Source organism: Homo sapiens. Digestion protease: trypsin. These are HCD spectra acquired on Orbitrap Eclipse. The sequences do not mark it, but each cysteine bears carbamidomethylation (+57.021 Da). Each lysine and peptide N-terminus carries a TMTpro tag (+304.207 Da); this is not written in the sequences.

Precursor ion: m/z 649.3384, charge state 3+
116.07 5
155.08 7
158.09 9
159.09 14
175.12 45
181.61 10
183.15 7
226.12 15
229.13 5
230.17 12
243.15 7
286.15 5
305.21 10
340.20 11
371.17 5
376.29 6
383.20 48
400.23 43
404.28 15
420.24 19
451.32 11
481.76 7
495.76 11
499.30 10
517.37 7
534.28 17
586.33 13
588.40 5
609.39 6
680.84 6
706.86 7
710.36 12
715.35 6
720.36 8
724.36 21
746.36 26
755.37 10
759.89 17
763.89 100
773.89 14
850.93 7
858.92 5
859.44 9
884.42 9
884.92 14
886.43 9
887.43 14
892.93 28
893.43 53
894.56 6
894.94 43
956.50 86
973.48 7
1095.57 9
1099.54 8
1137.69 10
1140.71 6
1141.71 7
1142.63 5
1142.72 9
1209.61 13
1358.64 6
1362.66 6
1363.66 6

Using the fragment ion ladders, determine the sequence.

Precursor m/z 649.3384 at 3+ works out to 1944.993 Da neutral mass.

y series read C-terminus first; origin at water plus a proton (19.018):
y1 175.12: +156.10 = R
y? 400.23: +225.11 = a gap that may be P + Q (this step gives no order)
y? 499.30: +99.07 = V
y? 586.33: +87.03 = S
y? 746.36: +160.03 = C(+57.02)
y? 859.44: +113.08 = L/I
y? 956.50: +97.06 = P
Last y ion to MH+: 989.50 = a gap (residues unknown)

b series, N-terminal residue first, counted from a proton (1.007):
b1 420.24: +419.23 = D with the terminal +304.21
b2 534.28: +114.04 = N
b3 720.36: +186.08 = W

The complement of y 956.50 lies 270.15 from b 720.36: a gap that may be N + R (this step gives no order)

Combined: DNW[270.15 Da]PLCSV[225.11 Da]R. These steps give only the mass of each gap. L is written for L/I.

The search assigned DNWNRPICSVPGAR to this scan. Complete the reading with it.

270.15: NR, 270.144 by calculation
225.11: PGA, 225.111 by calculation
The whole peptide comes to 1944.991 Da, against 1944.993 measured.

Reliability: 99%
Assignments: y(13)++ at 763.89, y(9) at 956.50, y(4)-NH3 at 383.20, y(1) at 175.12, y(4) at 400.23, y(7) at 746.36, b(9)++ at 724.36, b(1) at 420.24, b(2) at 534.28, int. PGA at 226.12, W immonium at 159.09, b(10)++ at 773.89, y(11)-NH3 at 1209.61, y(6) at 586.33, b(5)++ at 495.76, cleaved tag at 305.21, y(13)-NH3++ at 755.37, y(5) at 499.30, y(1)-NH3 at 158.09, y(10)-NH3 at 1095.57, y(8) at 859.44, b(3) at 720.36, b(12)++ at 850.93, int. PG at 155.08, b(5)-NH3 at 973.48, y(12)++ at 706.86, b(8)++ at 680.84, b(9)-H2O++ at 715.35, y(3)-NH3 at 286.15, int. PIC at 371.17, y(2)-NH3 at 229.13